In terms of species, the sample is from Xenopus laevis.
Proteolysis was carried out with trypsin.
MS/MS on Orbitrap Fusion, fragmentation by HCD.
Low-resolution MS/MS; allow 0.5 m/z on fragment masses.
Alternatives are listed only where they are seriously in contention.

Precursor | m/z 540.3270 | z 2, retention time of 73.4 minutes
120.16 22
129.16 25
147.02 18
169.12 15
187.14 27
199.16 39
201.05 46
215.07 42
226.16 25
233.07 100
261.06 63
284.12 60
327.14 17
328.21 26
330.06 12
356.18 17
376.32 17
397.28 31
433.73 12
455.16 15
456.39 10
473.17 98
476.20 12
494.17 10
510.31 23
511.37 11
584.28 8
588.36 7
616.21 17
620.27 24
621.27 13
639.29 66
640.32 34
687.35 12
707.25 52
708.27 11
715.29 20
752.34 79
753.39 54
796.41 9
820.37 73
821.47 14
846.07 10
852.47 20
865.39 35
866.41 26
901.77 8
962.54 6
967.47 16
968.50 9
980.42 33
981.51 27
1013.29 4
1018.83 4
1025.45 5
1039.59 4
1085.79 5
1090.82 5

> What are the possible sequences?
VDILEILHK (0.99)

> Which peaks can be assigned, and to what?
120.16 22 unassigned
129.16 25 y1-18
147.02 18 y1
169.12 15 unassigned
187.14 27 a2
199.16 39 unassigned
201.05 46 unassigned
215.07 42 b2
226.16 25 unassigned
233.07 100 unassigned
261.06 63 unassigned
284.12 60 y2
327.14 17 unassigned
328.21 26 b3
330.06 12 unassigned
356.18 17 unassigned
376.32 17 unassigned
397.28 31 y3
433.73 12 unassigned
455.16 15 unassigned
456.39 10 unassigned
473.17 98 unassigned
476.20 12 unassigned
494.17 10 unassigned
510.31 23 y4
511.37 11 unassigned
584.28 8 unassigned
588.36 7 unassigned
616.21 17 unassigned
620.27 24 unassigned
621.27 13 unassigned
639.29 66 y5
640.32 34 y5 isotope
687.35 12 unassigned
707.25 52 unassigned
708.27 11 unassigned
715.29 20 unassigned
752.34 79 y6
753.39 54 unassigned
796.41 9 b7
820.37 73 unassigned
821.47 14 unassigned
846.07 10 unassigned
852.47 20 unassigned
865.39 35 y7
866.41 26 unassigned
901.77 8 unassigned
962.54 6 y8-18
967.47 16 unassigned
968.50 9 unassigned
980.42 33 y8
981.51 27 y8 isotope
1013.29 4 unassigned
1018.83 4 unassigned
1025.45 5 unassigned
1039.59 4 unassigned
1085.79 5 unassigned
1090.82 5 unassigned